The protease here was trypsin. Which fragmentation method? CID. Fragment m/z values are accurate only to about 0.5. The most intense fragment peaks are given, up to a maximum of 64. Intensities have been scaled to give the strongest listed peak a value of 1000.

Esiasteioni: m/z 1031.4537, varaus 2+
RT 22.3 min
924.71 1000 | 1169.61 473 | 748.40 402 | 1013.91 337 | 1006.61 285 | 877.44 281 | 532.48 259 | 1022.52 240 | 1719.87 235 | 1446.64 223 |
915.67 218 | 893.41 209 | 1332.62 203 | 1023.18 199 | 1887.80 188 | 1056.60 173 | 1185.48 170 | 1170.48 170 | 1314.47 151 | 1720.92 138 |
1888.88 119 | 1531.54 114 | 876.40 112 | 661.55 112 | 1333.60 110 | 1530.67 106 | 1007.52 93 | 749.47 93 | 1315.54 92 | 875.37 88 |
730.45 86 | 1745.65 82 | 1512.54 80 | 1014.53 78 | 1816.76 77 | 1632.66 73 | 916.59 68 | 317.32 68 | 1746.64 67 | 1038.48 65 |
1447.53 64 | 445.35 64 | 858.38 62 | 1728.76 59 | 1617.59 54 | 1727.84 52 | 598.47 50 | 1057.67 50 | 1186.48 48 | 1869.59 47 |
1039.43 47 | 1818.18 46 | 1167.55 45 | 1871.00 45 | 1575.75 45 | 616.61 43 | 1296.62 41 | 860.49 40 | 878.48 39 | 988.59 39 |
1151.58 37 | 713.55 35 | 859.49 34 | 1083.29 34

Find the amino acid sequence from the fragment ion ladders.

Taking the precursor at m/z 1031.4537 with its charge of 2+, we get a neutral mass of 2060.893 Da.

Series: y; read from: C-terminus; start: water plus a proton (19.018):
y ion 317.32: +298.30 = an unresolved gap
y ion 445.35: +128.03 = K/Q
y ion 532.48: +87.13 = S
y ion 661.55: +129.07 = E
y ion 748.40: +86.85 = S
y ion 877.44: +129.04 = E
y ion 1006.61: +129.17 = E
y ion 1169.61: +163.00 = Y
y ion 1332.62: +163.01 = Y
y ion 1446.64: +114.02 = N
y ion 1575.75: +129.11 = E
y ion 1632.66: +56.91 = G
y ion 1719.87: +87.21 = S
From the last y ion to the intact peptide (MH+): 342.03 = a gap that fits R + W (order open)

Here is the b series, read from the N-terminus and starting from a proton (1.007):
b ion 730.45: +729.44 = an unresolved gap
b ion 893.41: +162.96 = Y
b ion 1056.60: +163.19 = Y
b ion 1185.48: +128.88 = E
b ion 1314.47: +128.99 = E
b ion 1530.67: +216.20 = a gap that fits D + T, or E + S (order open)
b ion 1617.59: +86.92 = S
b ion 1745.65: +128.06 = K/Q
b ion 1816.76: +71.11 = A
b ion 1887.80: +71.04 = A
Remainder from the last b ion to MH+ minus water: 156.09 = R

Putting the steps together: [342.03]SGENYYEESES(K/Q)AAR. This is not a full sequence.

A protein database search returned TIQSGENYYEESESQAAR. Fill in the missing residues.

342.03 = TIQ (calculated 342.190)
Total: 2060.892 Da calculated, 2060.893 Da from the precursor.

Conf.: almost certain, 99%
Assignments:
mz,ion
317.32,y3
445.35,y4
532.48,y5
598.47,b6-H2O
661.55,y6
713.55,b7-NH3
730.45,b7
748.40,y7
749.47,y7 M+1
875.37,b8-H2O
876.40,b8-NH3
877.44,y8
878.48,y8 M+1
893.41,b8
915.67,y16-H2O++
924.71,y16++
988.59,y9-H2O
1006.61,y9
1007.52,y9 M+1
1022.52,p-H2O++
1038.48,b9-H2O
1056.60,b9
1057.67,b9 M+1
1151.58,y10-H2O
1167.55,b10-H2O
1169.61,y10
1170.48,y10 M+1
1185.48,b10
1186.48,b10 M+1
1296.62,b11-H2O
1314.47,b11
1315.54,b11 M+1
1332.62,y11
1333.60,y11 M+1
1446.64,y12
1447.53,y12 M+1
1512.54,b13-H2O
1530.67,b13
1531.54,b13 M+1
1575.75,y13
1617.59,b14
1632.66,y14
1719.87,y15
1720.92,y15 M+1
1727.84,b15-H2O
1745.65,b15
1746.64,b15 M+1
1816.76,b16
1871.00,b17-NH3
1887.80,b17
1888.88,b17 M+1